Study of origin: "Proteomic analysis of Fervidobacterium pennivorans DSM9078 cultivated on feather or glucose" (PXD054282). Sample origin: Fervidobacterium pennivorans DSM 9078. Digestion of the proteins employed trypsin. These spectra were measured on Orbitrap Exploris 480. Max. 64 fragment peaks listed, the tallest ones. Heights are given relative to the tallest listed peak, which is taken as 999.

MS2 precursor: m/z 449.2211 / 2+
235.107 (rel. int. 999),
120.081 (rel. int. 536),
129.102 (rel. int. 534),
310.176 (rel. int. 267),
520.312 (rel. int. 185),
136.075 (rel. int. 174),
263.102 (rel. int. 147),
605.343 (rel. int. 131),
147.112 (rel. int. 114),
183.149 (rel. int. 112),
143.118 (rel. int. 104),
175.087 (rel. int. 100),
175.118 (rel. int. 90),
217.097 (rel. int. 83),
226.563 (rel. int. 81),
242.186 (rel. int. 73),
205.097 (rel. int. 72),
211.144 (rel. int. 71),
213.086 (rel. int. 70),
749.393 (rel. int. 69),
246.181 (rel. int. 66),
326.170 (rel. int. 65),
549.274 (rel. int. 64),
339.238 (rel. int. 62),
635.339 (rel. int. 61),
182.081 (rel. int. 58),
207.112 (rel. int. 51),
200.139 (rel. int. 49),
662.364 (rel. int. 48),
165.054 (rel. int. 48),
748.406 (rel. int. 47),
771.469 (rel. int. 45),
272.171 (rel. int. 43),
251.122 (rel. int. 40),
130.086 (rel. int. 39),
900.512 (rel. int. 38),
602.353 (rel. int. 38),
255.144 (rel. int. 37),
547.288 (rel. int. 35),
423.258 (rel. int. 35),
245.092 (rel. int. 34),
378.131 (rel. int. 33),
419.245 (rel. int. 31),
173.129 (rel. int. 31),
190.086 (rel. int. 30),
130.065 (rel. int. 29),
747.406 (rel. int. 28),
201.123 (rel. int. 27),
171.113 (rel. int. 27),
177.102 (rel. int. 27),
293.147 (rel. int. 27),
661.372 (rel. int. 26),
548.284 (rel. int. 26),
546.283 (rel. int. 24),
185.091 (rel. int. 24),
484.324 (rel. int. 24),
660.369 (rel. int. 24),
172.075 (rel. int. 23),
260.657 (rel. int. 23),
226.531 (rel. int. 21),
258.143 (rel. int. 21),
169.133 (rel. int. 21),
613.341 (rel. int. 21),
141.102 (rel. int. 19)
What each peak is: {"Imm-F": 120.081, "Imm-Y": 136.075, "y(1)": 182.081, "int PL-CO": 183.149, "int DP-CO": 185.091, "int PL": 211.144, "int DP": 213.086, "a(2)": 235.107, "int LK": 242.186, "b(2)-H2O": 245.092, "y(4)²⁺": 260.657, "b(2)": 263.102, "y(2)-NH3": 293.147, "y(2)": 310.176, "int DPL": 326.170, "int PLK": 339.238, "b(3)": 378.131, "y(3)": 423.258, "y(4)": 520.312, "y(5)": 635.339}
Candidate: DFDPLKY (95%)
Modified residues: none
Chemical formula: C43H60N8O13
Mass error: -0.4 ppm
Intensity explained: 55%
From protein: NADH:ubiquinone oxidoreductase 27 kD subunit (Ferpe_2012, H9UEW6)
Protein positions: 147-153
Observed mass: 896.428 Da